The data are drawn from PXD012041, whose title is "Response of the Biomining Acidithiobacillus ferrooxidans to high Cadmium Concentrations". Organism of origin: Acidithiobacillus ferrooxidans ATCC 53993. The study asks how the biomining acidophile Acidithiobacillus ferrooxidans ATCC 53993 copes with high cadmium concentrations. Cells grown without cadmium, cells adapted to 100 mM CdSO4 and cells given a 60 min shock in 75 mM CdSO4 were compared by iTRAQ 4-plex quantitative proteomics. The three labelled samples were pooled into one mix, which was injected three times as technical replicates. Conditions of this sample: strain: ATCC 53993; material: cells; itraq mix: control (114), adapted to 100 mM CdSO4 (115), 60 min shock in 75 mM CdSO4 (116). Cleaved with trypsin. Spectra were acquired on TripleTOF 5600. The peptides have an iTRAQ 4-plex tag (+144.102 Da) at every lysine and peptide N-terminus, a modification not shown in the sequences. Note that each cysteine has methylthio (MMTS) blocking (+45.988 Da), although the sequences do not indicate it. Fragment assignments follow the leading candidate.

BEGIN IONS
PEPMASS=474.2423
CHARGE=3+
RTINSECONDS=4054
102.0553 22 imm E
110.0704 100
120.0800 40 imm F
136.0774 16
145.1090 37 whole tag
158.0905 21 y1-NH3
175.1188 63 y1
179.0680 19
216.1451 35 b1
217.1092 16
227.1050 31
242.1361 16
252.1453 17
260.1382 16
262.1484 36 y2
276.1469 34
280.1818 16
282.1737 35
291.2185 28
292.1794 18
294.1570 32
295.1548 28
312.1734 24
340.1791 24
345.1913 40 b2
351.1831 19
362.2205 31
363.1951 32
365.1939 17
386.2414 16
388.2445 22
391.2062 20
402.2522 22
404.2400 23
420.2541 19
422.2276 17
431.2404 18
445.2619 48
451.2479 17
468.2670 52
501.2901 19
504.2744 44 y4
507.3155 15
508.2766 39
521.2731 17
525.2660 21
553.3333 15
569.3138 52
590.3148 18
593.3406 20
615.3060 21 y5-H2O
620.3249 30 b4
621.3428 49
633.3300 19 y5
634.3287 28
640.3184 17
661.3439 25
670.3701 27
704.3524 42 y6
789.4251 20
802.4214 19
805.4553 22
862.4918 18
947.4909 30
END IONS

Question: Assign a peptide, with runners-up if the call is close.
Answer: AEQFPAELESR
Match confidence: 99%

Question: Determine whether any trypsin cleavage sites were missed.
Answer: No missed sites.

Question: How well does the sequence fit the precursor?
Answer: By calculation the m/z is 474.2445, which means an error of -4.6 ppm.

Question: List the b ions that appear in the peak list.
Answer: b1, b2 and b4.